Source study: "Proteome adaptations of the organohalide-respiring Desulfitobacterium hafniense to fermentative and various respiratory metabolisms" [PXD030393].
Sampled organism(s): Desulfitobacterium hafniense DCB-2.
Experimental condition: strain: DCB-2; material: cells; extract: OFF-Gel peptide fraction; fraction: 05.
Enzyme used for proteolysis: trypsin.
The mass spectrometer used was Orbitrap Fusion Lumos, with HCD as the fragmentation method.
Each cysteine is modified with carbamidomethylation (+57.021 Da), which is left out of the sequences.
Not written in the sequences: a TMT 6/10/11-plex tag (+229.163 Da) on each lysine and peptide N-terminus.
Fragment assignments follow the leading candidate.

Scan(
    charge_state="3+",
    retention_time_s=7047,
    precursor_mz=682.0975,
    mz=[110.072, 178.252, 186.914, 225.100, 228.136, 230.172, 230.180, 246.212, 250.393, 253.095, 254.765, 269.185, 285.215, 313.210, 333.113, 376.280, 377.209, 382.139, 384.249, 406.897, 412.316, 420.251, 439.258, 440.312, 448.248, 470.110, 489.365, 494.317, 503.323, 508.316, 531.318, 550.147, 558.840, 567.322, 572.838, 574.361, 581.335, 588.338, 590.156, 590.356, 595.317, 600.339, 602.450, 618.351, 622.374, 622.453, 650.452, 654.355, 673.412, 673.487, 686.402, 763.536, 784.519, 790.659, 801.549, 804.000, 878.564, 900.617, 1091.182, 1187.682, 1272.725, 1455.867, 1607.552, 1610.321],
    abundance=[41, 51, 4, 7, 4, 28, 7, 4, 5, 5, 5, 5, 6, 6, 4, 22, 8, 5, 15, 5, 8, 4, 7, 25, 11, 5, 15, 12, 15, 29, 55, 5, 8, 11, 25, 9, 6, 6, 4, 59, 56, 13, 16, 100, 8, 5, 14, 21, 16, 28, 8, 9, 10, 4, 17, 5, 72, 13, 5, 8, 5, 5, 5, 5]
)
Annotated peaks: 376.28 -> y1; 489.37 -> y2; 602.45 -> y3; 673.49 -> y4; 801.55 -> y5; 900.62 -> y6; 440.31 -> b2; 650.45 -> b4; 763.54 -> b5; 878.56 -> b6; 508.32 -> b7 2+; 572.84 -> b8 2+; 622.37 -> b9 2+; 686.40 -> b10 2+; 784.52 -> y5-NH3; 412.32 -> a2; 622.45 -> a4; 382.14 -> int DHE; 439.26 -> int PLLD; 110.07 -> H immonium; 230.17 -> whole tag
Putative peptide: PIPLLDHEVQAILK - 99%
Elemental formula: C90[13C]8H164N20[15N]2O24 | Theoretical neutral mass: 2043.2498 Da | Error: +10.2 ppm | Backbone bonds with an ion: 11 of 13 | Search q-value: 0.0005 | Protein match: Transcription termination/antitermination protein NusG (nusG, B8G1U9) | Residues: 95-108